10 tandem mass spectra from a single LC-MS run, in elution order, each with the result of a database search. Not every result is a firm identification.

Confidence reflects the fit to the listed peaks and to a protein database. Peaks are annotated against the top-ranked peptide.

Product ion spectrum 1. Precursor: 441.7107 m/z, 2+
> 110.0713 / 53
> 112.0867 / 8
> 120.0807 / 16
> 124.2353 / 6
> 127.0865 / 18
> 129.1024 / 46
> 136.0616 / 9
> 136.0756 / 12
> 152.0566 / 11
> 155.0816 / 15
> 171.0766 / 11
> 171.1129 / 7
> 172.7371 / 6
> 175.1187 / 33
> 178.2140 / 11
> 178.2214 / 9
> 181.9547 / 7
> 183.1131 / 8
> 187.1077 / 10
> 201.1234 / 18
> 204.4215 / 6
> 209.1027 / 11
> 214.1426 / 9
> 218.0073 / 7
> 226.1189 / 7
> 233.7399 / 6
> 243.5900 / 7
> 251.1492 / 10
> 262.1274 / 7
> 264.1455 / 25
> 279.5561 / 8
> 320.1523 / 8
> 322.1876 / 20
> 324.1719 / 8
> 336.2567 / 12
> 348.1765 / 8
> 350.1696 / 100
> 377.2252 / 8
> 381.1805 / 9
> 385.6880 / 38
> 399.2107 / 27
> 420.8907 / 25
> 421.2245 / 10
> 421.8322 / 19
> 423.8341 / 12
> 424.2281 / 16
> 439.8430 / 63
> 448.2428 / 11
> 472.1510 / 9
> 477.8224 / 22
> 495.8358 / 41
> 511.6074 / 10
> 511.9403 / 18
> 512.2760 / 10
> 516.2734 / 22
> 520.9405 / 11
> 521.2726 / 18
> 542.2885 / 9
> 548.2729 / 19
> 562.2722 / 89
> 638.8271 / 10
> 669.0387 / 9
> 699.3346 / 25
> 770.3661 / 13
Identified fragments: none made
Leading candidate: none found

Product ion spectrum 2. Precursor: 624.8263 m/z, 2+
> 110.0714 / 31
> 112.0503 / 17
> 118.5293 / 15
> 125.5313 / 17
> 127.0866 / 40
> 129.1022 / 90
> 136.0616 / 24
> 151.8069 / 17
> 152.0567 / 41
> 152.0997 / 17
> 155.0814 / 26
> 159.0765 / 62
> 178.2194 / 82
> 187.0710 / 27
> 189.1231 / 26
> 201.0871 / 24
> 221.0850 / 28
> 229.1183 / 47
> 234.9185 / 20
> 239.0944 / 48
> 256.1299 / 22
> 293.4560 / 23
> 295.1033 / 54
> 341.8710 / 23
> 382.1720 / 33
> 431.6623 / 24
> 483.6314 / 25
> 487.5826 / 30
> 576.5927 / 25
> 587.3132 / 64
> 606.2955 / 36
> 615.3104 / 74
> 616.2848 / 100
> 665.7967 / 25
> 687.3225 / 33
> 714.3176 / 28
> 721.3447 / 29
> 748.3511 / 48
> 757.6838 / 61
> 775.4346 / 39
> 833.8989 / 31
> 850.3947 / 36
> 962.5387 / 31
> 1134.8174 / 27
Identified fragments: none made
Leading candidate: none found

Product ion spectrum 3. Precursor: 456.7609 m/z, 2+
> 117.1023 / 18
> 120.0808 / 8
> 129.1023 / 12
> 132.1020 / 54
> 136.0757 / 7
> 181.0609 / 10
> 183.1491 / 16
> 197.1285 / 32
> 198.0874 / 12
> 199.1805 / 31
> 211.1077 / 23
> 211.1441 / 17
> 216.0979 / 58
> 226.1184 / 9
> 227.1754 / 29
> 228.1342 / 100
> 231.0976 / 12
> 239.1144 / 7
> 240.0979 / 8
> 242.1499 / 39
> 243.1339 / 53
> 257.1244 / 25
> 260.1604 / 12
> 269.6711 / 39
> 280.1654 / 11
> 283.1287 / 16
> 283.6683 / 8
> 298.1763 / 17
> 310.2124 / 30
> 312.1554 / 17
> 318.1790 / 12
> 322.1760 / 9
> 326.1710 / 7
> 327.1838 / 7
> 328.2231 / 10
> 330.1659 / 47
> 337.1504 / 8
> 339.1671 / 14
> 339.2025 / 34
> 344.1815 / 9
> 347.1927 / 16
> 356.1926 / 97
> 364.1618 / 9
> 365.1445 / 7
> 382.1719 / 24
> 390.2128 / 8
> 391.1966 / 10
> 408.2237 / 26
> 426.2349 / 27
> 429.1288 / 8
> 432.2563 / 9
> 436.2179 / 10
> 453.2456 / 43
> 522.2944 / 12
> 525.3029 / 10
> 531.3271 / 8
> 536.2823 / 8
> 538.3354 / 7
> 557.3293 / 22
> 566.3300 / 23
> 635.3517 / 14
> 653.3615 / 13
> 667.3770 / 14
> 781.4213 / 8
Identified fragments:
ion	m/z
y1 +I	132.1020
y2 +Q	260.1604
y3 +S	347.1927
y5 +PL	557.3293
b2 +VQ	228.1342
b3 +Q	356.1926
b4 +P	453.2456
b5 +L	566.3300
b6 +S	653.3615
b7 +Q	781.4213
y2-H2O	242.1499
y2-NH3	243.1339
y3-NH3	330.1659
y6-H2O	667.3770
b2-NH3	211.1077
b3-NH3	339.1671
b4-NH3	436.2179
b6-H2O	635.3517
a5	538.3354
int(PL-CO)	183.1491
int(SQ-H2O)	198.0874
int(PL)	211.1441
int(SQ)	216.0979
int(QP)	226.1184
int(QQ)	257.1244
int(PLS-H2O)	280.1654
int(PLS)	298.1763
int(QPL)	339.2025
int(QPLS)	426.2349
Leading candidate: VQQPLSQI (0.90)
Formula: C40H69N11O13
Mass error: -0.4 ppm
Bond coverage: 6 of 7
Residues whose order the peaks leave open: V1-Q2

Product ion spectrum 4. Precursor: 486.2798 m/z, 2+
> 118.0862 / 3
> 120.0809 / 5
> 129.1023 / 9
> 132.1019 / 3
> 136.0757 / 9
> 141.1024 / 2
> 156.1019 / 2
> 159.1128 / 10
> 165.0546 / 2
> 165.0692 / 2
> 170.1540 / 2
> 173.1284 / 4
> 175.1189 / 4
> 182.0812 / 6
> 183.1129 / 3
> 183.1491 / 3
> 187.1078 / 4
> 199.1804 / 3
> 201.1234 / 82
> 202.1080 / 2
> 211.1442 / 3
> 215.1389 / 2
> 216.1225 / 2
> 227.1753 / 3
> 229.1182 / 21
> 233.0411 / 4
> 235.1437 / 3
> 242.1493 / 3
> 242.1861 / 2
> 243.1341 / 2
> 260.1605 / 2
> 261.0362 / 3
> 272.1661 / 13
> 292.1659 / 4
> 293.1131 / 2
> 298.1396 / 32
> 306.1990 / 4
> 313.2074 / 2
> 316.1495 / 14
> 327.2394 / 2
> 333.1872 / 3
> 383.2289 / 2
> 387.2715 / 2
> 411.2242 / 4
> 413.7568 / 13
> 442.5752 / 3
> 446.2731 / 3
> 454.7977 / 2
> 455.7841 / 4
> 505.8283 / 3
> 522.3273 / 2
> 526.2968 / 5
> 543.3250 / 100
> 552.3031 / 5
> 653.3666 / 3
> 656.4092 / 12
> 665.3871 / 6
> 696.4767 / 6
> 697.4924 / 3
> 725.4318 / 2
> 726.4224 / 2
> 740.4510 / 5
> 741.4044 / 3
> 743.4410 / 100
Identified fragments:
ion	m/z
y1 +R	175.1189
y3 +SA	333.1872
y4 +L	446.2731
y5 +P	543.3250
y5^2+	272.1661
y6 +L	656.4092
y7 +S	743.4410
b2 +DI	229.1182
b3 +S	316.1495
y7-H2O	725.4318
b3-H2O	298.1396
b4-H2O	411.2242
a2	201.1234
int(LP-CO)	183.1491
int(LP)	211.1442
Leading candidate: DISLPLSAR (0.95)
Formula: C42H74N12O14
Mass error: +0.3 ppm
Bond coverage: 6 of 8
Residues whose order the peaks leave open: D1-I2, S7-A8

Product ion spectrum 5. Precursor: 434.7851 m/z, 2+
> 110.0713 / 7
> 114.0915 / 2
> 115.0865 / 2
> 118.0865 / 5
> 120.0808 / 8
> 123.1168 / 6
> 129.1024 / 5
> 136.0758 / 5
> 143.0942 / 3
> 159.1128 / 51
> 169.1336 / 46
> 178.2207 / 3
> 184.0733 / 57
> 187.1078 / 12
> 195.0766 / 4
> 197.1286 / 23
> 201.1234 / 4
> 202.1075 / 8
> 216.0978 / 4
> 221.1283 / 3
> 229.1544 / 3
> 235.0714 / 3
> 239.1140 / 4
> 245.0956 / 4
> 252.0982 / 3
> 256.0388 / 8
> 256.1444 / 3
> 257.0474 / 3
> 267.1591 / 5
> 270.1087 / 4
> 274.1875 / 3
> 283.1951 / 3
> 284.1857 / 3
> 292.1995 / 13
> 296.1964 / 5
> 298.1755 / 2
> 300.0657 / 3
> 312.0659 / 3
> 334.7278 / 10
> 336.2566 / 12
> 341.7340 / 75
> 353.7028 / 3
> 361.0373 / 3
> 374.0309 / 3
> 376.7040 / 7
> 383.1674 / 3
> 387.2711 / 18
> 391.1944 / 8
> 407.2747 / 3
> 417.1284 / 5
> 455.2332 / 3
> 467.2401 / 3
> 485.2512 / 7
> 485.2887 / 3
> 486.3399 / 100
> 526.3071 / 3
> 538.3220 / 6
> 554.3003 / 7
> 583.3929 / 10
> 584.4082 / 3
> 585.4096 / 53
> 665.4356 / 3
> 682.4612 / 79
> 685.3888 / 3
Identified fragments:
ion	m/z
y1 +V	118.0865
y2 +R	274.1875
y3 +L	387.2711
y4 +V	486.3399
y5 +V	585.4096
y6 +P	682.4612
y6^2+	341.7340
b2 +SV	187.1078
y6-NH3	665.4356
a2	159.1128
int(VP-CO)	169.1336
int(VP)	197.1286
int(VPV)	296.1964
Leading candidate: SVPVVLRV (0.98)
Formula: C40H73N11O10
Mass error: +1.7 ppm
Bond coverage: 6 of 7
Residues whose order the peaks leave open: S1-V2

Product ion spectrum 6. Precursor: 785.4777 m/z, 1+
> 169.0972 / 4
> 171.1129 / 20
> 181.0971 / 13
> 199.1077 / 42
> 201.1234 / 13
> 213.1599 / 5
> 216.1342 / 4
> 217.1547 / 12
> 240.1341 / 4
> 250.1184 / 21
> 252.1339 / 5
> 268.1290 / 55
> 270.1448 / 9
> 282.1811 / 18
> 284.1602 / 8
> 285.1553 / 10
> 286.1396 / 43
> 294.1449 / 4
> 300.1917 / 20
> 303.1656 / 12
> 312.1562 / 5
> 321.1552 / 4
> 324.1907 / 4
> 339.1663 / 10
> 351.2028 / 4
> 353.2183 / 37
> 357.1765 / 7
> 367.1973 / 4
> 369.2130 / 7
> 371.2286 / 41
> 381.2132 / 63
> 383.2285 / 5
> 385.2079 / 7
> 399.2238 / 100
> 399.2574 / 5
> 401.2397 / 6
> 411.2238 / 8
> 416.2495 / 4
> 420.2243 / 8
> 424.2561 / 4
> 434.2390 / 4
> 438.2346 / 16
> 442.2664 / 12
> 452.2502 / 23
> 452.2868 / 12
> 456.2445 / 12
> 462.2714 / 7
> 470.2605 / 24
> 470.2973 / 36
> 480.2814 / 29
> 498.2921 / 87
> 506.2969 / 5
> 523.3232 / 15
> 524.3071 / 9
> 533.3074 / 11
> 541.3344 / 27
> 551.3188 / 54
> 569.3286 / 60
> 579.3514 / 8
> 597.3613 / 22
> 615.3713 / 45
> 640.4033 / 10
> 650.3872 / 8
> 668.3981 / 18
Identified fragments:
ion	m/z
y2 +VV	217.1547
y6	615.3713
b2 +VA	171.1129
b4 +PT	369.2130
b5 +S	456.2445
b6 +L	569.3286
b7 +V	668.3981
y4-H2O	399.2574
y6-H2O	597.3613
b4-H2O	351.2028
b5-H2O	438.2346
b6-H2O	551.3188
b7-H2O	650.3872
a6	541.3344
a7	640.4033
int(APT-H2O)	252.1339
int(PTS-H2O)	268.1290
int(APT)	270.1448
int(SLV-H2O)	282.1811
int(PTS)	286.1396
int(SLV)	300.1917
int(APTS)	357.1765
int(PTSL)	399.2238
int(TSLV)	401.2397
int(PTSLV)	498.2921
Leading candidate: VAPTSLVV (0.90)
Formula: C36H64N8O11
Mass error: +1.2 ppm
Bond coverage: 5 of 7
Residues whose order the peaks leave open: V1-A2, P3-T4

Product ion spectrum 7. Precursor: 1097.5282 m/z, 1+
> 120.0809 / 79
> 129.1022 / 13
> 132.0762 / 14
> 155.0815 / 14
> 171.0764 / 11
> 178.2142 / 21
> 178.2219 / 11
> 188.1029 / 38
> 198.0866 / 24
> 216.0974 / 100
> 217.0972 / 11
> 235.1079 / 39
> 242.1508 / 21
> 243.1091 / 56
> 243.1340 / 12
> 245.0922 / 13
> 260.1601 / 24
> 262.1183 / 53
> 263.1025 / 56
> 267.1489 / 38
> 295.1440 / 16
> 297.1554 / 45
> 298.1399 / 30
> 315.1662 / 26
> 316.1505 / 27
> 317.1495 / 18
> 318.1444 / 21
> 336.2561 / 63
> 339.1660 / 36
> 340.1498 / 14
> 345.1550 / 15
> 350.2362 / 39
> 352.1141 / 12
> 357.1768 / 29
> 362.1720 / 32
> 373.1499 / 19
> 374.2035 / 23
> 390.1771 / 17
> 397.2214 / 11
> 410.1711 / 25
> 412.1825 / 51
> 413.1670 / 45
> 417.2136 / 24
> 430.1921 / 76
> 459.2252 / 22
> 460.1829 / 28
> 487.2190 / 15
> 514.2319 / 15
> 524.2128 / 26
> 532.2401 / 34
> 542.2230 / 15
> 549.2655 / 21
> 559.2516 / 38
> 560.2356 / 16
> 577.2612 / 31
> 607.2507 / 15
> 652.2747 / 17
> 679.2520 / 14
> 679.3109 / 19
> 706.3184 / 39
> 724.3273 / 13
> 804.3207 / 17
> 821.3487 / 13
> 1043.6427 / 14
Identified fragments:
ion	m/z
y2 +QI	260.1601
y3 +N	374.2035
b2 +NT	216.0974
b3 +V	315.1662
b4 +D	430.1921
b5 +F	577.2612
b6 +F	724.3273
y2-H2O	242.1508
b4-H2O	412.1825
b4-NH3	413.1670
b5-H2O	559.2516
b5-NH3	560.2356
b6-H2O	706.3184
b7-NH3	821.3487
a2	188.1029
a5	549.2655
int(TVD-H2O)	298.1399
int(TVD)	316.1505
int(VDF)	362.1720
int(FNQ)	390.1771
int(DFF)	410.1711
int(DFFN)	524.2128
imm F	120.0809
Leading candidate: NTVDFFNQI (0.98)
Formula: C50H72N12O16
Mass error: +1.8 ppm
Bond coverage: 6 of 8
Residues whose order the peaks leave open: N1-T2, Q8-I9

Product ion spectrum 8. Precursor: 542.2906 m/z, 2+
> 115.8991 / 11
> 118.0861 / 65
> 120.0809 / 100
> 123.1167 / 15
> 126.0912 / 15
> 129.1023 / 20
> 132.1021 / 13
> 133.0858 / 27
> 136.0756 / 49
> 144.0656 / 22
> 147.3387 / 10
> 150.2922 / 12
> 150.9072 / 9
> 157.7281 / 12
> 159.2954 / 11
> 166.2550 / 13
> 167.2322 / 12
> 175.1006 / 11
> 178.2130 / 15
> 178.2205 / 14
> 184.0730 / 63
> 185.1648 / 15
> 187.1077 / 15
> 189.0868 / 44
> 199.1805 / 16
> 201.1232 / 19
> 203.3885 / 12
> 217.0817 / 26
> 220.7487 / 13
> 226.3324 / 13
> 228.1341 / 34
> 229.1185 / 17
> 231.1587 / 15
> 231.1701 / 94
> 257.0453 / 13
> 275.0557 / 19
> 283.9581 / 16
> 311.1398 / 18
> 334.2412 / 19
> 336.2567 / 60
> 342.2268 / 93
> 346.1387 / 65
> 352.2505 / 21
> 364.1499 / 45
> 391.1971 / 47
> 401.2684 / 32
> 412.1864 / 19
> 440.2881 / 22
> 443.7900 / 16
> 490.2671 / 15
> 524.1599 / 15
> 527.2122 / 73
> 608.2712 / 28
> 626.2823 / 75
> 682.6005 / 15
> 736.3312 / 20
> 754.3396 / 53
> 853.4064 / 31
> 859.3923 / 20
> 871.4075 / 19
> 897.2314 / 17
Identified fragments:
ion	m/z
y1 +V	118.0861
y2 +L	231.1701
b2 +DT	217.0817
b3 +F	364.1499
b4 +Y	527.2122
b5 +V	626.2823
b6 +Q	754.3396
b7 +V	853.4064
y4-H2O	440.2881
b3-H2O	346.1387
b5-H2O	608.2712
b6-H2O	736.3312
a2	189.0868
int(VQ)	228.1341
int(FY)	311.1398
int(YVQ)	391.1971
int(TFY)	412.1864
int(YVQV)	490.2671
imm F	120.0809
imm Y	136.0756
Leading candidate: DTFYVQVLV (0.99)
Formula: C52H78N10O15
Mass error: +1.7 ppm
Bond coverage: 7 of 8
Residues whose order the peaks leave open: D1-T2

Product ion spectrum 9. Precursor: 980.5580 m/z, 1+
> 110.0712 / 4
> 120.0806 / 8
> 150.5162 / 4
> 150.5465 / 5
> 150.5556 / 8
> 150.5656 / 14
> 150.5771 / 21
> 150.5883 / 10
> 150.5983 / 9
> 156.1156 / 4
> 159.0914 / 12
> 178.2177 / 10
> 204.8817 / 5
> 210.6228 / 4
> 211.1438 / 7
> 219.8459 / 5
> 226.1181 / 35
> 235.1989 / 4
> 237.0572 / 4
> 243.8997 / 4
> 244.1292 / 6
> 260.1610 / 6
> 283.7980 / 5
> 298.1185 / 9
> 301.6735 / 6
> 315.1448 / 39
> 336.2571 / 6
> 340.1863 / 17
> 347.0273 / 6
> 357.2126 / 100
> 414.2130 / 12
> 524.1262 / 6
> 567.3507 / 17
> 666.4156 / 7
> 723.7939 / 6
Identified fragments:
ion	m/z
y2 +QL	260.1610
y3 +P	357.2126
y5 +PL	567.3507
y6 +V	666.4156
b2 +WQ	315.1448
b3 +V	414.2130
int(PL)	211.1438
int(PQ)	226.1181
imm W	159.0914
Leading candidate: WQVPLPQL (0.90)
Formula: C48H73N11O11
Mass error: +1.7 ppm
Bond coverage: 4 of 7
Residues whose order the peaks leave open: W1-Q2, P4-L5, Q7-L8

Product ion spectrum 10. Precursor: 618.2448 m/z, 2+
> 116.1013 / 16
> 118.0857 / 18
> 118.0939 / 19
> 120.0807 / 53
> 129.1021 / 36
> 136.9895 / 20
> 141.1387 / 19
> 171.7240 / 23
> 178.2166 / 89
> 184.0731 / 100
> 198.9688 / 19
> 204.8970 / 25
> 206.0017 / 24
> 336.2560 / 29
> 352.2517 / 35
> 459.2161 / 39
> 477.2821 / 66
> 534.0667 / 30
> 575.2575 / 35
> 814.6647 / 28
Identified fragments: none made
Leading candidate: no confident match

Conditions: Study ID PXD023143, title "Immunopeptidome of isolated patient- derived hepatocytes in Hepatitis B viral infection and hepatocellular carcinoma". The biological material was derived from Homo sapiens. Experimental condition: extract: HLA-I bound peptides (immunoprecipitation). No protease digestion was performed before the peptides were measured. The instrument in this experiment was Orbitrap Fusion Lumos; ions were fragmented by HCD.